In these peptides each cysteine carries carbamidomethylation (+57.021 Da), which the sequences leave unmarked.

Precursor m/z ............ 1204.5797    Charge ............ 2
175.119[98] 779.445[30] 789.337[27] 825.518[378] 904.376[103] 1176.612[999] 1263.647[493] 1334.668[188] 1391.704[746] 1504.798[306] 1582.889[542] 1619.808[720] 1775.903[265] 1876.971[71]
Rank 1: LGDDMTGVDLGASPGGWTYQLVR (0.90)
Molecular formula: C105H162N28O35S
Calculated monoisotopic mass: 2407.1478 Da
Share of listed intensity explained: 81%
Bonds covered: 10 of 22
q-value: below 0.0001
Species: Pseudomonas putida
Fragment annotation:
y1 +R	175.119
y6	779.445
y10	1176.612
y11 +S	1263.647
y12 +A	1334.668
y13 +G	1391.704
y14 +L	1504.798
y15 +D	1619.808
y17 +GV	1775.903
y18 +T	1876.971
b8	789.337
b9 +D	904.376

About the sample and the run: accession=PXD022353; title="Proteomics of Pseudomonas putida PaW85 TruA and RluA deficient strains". Sample organism: Pseudomonas putida KT2440. Sample details: strain: PaW85 (KT2440 isogenic); material: whole cells; genotype: wild type; medium: M9 glucose + casamino acids; time: mid-log phase. The sample was digested using trypsin. Run on LTQ Orbitrap XL.